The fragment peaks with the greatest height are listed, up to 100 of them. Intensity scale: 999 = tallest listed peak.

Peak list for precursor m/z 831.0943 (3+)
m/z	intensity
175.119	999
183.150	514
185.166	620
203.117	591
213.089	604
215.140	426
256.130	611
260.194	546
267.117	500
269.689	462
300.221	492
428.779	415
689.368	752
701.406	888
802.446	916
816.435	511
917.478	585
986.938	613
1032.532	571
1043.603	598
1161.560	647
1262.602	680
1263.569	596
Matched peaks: 175.119: y1 +R | 701.406: y6 | 816.435: y7 +D | 917.478: y8 +T | 1161.560: y10 +ED | 1262.602: y11 +T | 689.368: b5 | 802.446: b6 +I | 1043.603: b8 +LQ
Sequence: K(cam)QFIDILQWTEDTDGVLAWR (25%); alternatively (cam)-KQFIDILQWTEDTDGVLAWR (10%)
Localization is not certain.

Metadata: Sample species: Cupriavidus metallidurans CH34. Recorded for this sample: medium: Tris-buffered mineral salt medium with sodium gluconate. Enzyme used for proteolysis: trypsin. Fragmentation was carried out by HCD, with Orbitrap Exploris 480 as the instrument.